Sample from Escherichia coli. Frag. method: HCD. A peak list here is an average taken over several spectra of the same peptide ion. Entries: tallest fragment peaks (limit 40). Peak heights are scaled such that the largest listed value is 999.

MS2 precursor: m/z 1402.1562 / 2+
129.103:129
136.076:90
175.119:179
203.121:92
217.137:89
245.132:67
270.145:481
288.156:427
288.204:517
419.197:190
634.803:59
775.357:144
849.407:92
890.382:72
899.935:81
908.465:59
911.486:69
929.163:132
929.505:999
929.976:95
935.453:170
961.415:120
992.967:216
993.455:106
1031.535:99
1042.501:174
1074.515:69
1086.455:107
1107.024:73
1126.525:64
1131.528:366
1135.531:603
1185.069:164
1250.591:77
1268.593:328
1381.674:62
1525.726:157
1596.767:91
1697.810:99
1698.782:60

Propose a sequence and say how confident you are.
SSIM(ox)VGEVDATTASGIHGLADENEDIR
Match probability: 99%

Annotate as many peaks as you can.
175.119	y1
270.145	b3-18
288.156	b3
288.204	y2
775.357	y6
849.407	y16^2
890.382	y7
899.935	y17^2
935.453	y18^2
961.415	y8
992.967	y19^2
993.455	y19^2 13C
1042.501	y20^2
1074.515	y9
1107.024	y21^2
1126.525	y22-18^2
1131.528	y10
1135.531	y22^2
1185.069	y23^2
1250.591	y11-18
1268.593	y11
1381.674	y12
1525.726	y14
1596.767	y15
1697.810	y16

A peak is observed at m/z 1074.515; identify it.
mz=1074.515; ion=y9; description=the last 9 residues (LADENEDIR), charge 1+

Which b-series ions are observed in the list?
b3.

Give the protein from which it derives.
ADP-ribose pyrophosphatase (nudF, Q93K97), residues 141 to 167.